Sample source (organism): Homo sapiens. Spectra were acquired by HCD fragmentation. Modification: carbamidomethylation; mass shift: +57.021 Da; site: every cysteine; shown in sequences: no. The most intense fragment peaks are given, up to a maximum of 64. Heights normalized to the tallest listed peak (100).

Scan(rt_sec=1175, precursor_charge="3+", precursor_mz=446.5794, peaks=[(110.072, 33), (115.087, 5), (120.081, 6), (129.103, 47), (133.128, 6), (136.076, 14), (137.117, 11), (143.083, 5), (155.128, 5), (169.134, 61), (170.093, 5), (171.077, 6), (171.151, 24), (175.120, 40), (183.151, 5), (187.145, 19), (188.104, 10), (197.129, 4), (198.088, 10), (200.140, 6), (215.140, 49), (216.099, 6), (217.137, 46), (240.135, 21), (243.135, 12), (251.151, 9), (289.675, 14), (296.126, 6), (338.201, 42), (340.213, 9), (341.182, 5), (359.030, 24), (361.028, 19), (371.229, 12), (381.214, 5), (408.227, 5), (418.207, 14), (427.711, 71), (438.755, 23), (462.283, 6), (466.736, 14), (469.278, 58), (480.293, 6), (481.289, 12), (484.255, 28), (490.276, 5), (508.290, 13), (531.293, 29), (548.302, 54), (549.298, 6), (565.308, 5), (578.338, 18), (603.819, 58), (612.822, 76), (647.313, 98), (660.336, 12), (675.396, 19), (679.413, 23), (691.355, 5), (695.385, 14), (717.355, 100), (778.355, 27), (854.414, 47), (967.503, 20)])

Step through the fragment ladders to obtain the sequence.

With m/z 446.5794 and charge 3+, the precursor has a neutral mass of 1336.716 Da.

y ions read from the C-terminal end; the starting point is water plus a proton (19.018):
y1 175.120: +156.102 = R
y3 418.207: +243.087 = possibly D + Q, or E + N, or G + W
y4 531.293: +113.086 = L/I
y5 660.336: +129.043 = E
y6 717.355: +57.019 = G
y7 854.414: +137.059 = H
y8 967.503: +113.089 = L/I
Subtract the last y ion from the whole peptide (MH+): 370.22 = a gap that this step does not resolve

Stepping through the b ions from the N-terminus, beginning from a proton (1.007):
b2 243.135: +242.128 = possibly E + L/I, or K + N
b3 371.229: +128.094 = K

Reading, N- to C-terminus: [gap 242.128]KLHGEL[gap 243.087]R (unresolved stretches are given as masses). Any L could be I.

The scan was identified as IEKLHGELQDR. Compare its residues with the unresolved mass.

Gap 242.128 -> IE (242.127)
Gap 243.087 -> QD (243.086)
Total: 1336.710 Da calculated, 1336.716 Da from the precursor.

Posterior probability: 0.99
Peaks accounted for: y6 at 717.355; y10++ at 612.822; y7++ at 427.711; y10-H2O++ at 603.819; y9++ at 548.302; a2 at 215.140; y7 at 854.414; y1 at 175.120; imm(H) at 110.072; y4 at 531.293; y8++ at 484.255; y8 at 967.503; y3 at 418.207; EKLH internal at 508.290; y5 at 660.336; b2 at 243.135; b3 at 371.229; LH internal at 251.151